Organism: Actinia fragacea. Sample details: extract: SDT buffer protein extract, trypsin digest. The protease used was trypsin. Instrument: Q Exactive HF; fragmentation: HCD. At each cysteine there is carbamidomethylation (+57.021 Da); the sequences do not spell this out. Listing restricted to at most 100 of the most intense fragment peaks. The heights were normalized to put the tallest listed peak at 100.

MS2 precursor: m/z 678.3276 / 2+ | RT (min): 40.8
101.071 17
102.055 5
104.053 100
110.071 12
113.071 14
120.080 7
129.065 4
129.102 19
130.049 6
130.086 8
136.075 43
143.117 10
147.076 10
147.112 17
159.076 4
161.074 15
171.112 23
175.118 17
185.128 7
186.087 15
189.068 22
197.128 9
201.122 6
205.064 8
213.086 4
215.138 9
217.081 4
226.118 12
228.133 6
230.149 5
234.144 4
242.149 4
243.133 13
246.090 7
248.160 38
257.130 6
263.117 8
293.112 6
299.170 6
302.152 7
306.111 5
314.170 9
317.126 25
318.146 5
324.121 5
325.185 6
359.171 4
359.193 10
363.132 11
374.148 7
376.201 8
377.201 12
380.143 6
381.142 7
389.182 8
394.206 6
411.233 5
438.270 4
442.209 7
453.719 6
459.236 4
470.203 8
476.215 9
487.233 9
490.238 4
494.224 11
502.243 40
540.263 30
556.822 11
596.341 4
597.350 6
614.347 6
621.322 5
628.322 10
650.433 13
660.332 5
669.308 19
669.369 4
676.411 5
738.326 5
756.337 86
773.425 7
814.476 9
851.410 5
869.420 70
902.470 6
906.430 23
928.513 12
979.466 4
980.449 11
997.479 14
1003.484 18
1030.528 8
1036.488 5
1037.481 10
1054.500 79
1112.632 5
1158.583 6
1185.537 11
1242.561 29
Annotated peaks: y1 147.112; y2 248.160; y3 377.201; y4 540.263; y5 669.308; y6 756.337; y7 869.420; y8 997.479; y9 1054.500; y10 1185.537; y11 1242.561; b2 171.112; b3 302.152; b4 359.171; b5 487.233; y1-H2O 129.102; y1-NH3 130.086; y2-H2O 230.149; y3-H2O 359.193; y6-H2O 738.326; y7-H2O 851.410; y8-NH3 980.449; y8-H2O^2+ 490.238; y9-H2O 1036.488; y9-NH3 1037.481; b5-NH3 470.203; a2 143.117; a5 459.236; int. GM-CO 161.074; int. GQ 186.087; int. GM 189.068; int. LS 201.122; int. SE 217.081; int. QL 242.149; int. GMG 246.090; int. EY 293.112; int. GQL 299.170; int. MGQ 317.126; int. GMGQ 374.148; int. SEY 380.143; imm(Q) 101.071; imm(E) 102.055; imm(M) 104.053; imm(Y) 136.075
Matches:
1) LGMGQLSEYETK | 99%
Mods: none | Elemental formula: C58H94N14O21S | Theoretical neutral mass: 1354.6439 Da | Mass error: -2.4 ppm | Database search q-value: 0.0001 | Protein: Malate dehydrogenase (LOC116287870, A0A6P8H4G2) | Position in protein: 308-319 | Measured neutral mass: 1354.641 Da | Specificity: one end was not made by the enzyme